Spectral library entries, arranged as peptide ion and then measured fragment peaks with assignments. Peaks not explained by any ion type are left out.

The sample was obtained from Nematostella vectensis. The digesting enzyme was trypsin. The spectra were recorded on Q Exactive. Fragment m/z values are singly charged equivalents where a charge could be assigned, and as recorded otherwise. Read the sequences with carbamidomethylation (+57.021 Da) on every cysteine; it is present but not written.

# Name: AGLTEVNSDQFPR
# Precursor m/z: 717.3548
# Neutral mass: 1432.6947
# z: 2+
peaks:
#1 101.0712  1.0 = a2
#2 102.0553  1.6 = E immonium
#3 120.0811  3.9 = F immonium
#4 175.1190  15.6 = y1
#5 187.1444  1.6 = internal-LT-CO
#6 197.1284  10.9 = internal-LT-H2O
#7 203.1025  7.6 = internal-TE-CO
#8 213.0864  8.3 = internal-TE-H2O
#9 214.1549  2.3 = a3
#10 215.1389  10.9 = internal-LT
#11 231.0972  22.4 = internal-TE
#12 242.1497  17.1 = b3
#13 272.1725  29.0 = y2
#14 312.1525  1.7 = internal-TEV-H2O
#15 315.2020  1.8 = a4
#16 325.1871  12.2 = b4-H2O
#17 330.1654  6.0 = internal-TEV
#18 343.1965  14.1 = b4
#19 401.2050  4.3 = internal-GLTE
#20 419.2397  12.9 = y3
#21 444.2449  4.9 = a5
#22 454.2289  17.2 = b5-H2O
#23 472.2395  9.7 = b5
#24 530.2728  2.4 = y4-NH3
#25 543.3145  3.8 = a6
#26 547.2988  27.0 = y4
#27 553.2958  8.0 = b6-H2O
#28 571.3079  1.8 = b6
#29 596.7820  1.4 = y10 2+
#30 662.3247  11.9 = y5
#31 673.3196  1.4 = y12-NH3 2+
#32 749.3549  28.8 = y6
#33 846.3712  7.2 = y7-NH3
#34 863.3989  100.0 = y7
#35 945.4444  2.0 = y8-NH3
#36 962.4667  76.4 = y8
#37 1091.5083  49.3 = y9
#38 1192.5601  33.1 = y10
//
Estimated confidence: secure

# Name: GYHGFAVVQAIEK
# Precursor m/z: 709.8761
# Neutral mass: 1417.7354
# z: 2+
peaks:
#1 101.0711  15.2 = Q immonium
#2 110.0716  86.6 = H immonium
#3 120.0810  29.2 = F immonium
#4 129.1024  100.0 = y1-H2O
#5 130.0863  21.9 = y1-NH3
#6 136.0760  27.6 = Y immonium
#7 147.1127  42.2 = y1
#8 258.1429  25.2 = y2-H2O
#9 276.1579  15.0 = y2
#10 340.1402  49.9 = b3-H2O
#11 358.1502  35.0 = b3
#12 389.2390  10.0 = y3
#13 415.1736  11.1 = b4
#14 460.2758  12.2 = y4
#15 562.2424  8.9 = b5
#16 633.2805  10.8 = b6
#17 687.4022  12.7 = y6
#18 732.3480  26.0 = b7
#19 831.4119  15.4 = b8
#20 959.4702  10.0 = b9
#21 1004.5740  12.1 = y9
#22 1030.5083  15.7 = b10
#23 1061.5988  57.3 = y10
#24 1198.6580  86.2 = y11
//
Estimated confidence: secure

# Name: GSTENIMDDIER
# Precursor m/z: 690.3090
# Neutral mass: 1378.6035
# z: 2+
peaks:
#1 102.0551  3.8 = E immonium
#2 117.0656  1.2 = a2
#3 127.0502  1.6 = b2-H2O
#4 145.0607  1.2 = b2
#5 158.0921  1.2 = y1-NH3
#6 175.1191  17.0 = y1
#7 200.1388  4.6 = internal-NI-CO
#8 203.1021  4.8 = internal-TE-CO
#9 213.0866  6.0 = internal-TE-H2O
#10 226.0811  1.3 = internal-EN-H2O
#11 228.0979  16.0 = b3-H2O
#12 228.1339  3.7 = internal-NI
#13 231.0975  7.7 = internal-TE
#14 244.0918  2.8 = internal-EN
#15 246.1078  1.9 = b3
#16 287.1342  1.2 = y2-NH3
#17 300.1181  1.4 = internal-STE-H2O
#18 304.1612  4.9 = y2
#19 318.1271  10.3 = internal-STE
#20 327.1302  7.2 = internal-TEN-H2O
#21 345.1403  5.3 = internal-TEN
#22 357.1402  6.0 = b4-H2O
#23 357.1792  1.2 = internal-ENI
#24 417.2448  14.0 = y3
#25 471.1823  3.6 = b5-H2O
#26 472.1665  10.1 = b5-NH3
#27 489.1947  1.5 = b5
#28 532.2728  17.2 = y4
#29 574.2863  1.0 = a6
#30 585.2524  5.8 = b6-NH3
#31 602.2739  1.3 = b6
#32 647.2980  24.2 = y5
#33 778.3391  100.0 = y6
#34 891.4238  30.2 = y7
#35 988.4376  1.5 = y8-NH3
#36 1005.4665  38.9 = y8
#37 1134.5042  9.4 = y9
#38 1217.5502  6.1 = y10-H2O
#39 1235.5541  1.0 = y10
//
Estimated confidence: secure